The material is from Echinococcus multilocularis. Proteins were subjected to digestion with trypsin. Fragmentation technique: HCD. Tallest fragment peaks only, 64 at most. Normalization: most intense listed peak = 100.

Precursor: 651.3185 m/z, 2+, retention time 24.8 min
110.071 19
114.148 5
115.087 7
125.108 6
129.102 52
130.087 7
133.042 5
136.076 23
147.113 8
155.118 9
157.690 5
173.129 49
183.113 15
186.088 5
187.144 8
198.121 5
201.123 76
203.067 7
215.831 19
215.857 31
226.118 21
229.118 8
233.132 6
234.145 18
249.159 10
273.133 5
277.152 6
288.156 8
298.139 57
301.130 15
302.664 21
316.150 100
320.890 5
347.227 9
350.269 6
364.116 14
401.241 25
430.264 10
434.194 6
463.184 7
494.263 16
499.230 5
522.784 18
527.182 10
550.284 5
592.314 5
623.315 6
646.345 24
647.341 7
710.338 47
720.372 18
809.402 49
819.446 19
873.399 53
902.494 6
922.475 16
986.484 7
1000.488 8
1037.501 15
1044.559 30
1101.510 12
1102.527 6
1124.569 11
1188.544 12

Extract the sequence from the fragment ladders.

Precursor (2+) at m/z 651.3185: neutral mass 1300.622 Da.

Stepping through the y ions from the C-terminus, beginning from water plus a proton (19.018):
y1 147.113: +128.095 = K
y2 234.145: +87.032 = S
y3 347.227: +113.082 = L/I
y4 494.263: +147.036 = M(+15.99)
y6 710.338: +216.075 = tentatively D + T, or E + S, order unknown
y7 873.399: +163.061 = Y
y8 986.484: +113.085 = L/I
y9 1101.510: +115.026 = D
y10 1188.544: +87.034 = S
Last y ion to whole peptide (MH+): 113.09 = L/I

b ladder from the N-terminus, baseline proton = 1.007:
b2 201.123: +200.116 = tentatively L/I + S, or T + V, order unknown
b3 316.150: +115.027 = D

Partial sequence: LSDLY<gap 216.075>M(ox)LSK. Any L could be I.

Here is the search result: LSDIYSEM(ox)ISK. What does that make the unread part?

Gap 216.075 -> SE (216.075)
Whole peptide: calculated 1300.622 Da, measured 1300.622.

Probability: 99%
Fragment annotation: y1-H2O+ 129.102 | y1-NH3+ 130.087 | imm(Y) 136.076 | y1+ 147.113 | a2+ 173.129 | b2-H2O+ 183.113 | b2+ 201.123 | int(SD) 203.067 | int(DI) 229.118 | y2+ 234.145 | int(IY-CO) 249.159 | int(IY) 277.152 | a3+ 288.156 | b3-H2O+ 298.139 | b3+ 316.150 | y3+ 347.227 | int(SEM(ox)) 364.116 | y4-CH4SO+ 430.264 | y4+ 494.263 | int(YSEM(ox)) 527.182 | y6+ 710.338 | y7-CH4SO+ 809.402 | y7+ 873.399 | y8+ 986.484 | y9+ 1101.510 | y10+ 1188.544